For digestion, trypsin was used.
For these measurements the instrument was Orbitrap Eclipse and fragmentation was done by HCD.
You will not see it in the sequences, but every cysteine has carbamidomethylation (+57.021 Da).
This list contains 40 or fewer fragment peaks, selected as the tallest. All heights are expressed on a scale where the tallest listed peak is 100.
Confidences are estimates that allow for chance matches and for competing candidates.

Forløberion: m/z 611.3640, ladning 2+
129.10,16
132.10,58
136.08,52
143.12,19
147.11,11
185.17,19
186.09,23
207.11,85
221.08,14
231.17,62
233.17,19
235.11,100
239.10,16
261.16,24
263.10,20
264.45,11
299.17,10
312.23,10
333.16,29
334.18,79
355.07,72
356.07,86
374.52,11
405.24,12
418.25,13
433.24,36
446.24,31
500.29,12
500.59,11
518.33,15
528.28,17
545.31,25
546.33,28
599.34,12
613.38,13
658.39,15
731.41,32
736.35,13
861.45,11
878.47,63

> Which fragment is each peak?
132.10 y1+ +L; 231.17 y2+ +V; 235.11 b2+ +AY; 334.18 b3+ +V; 433.24 b4+ +V; 546.33 b5+ +L; 731.41 b7+ +GQ; 878.47 b8+ +F; 861.45 b8-NH3+; 207.11 a2+; 518.33 a5+; 186.09 internal GQ; 233.17 internal FL-CO; 261.16 internal FL; 299.17 internal LGQ; 312.23 internal VVL; 333.16 internal GQF; 446.24 internal LGQF; 136.08 imm. Y

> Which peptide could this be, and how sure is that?
#1 AYVVLGQFLVL, confident, 99%

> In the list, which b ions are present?
b2, b3, b4, b5, b7 and b8.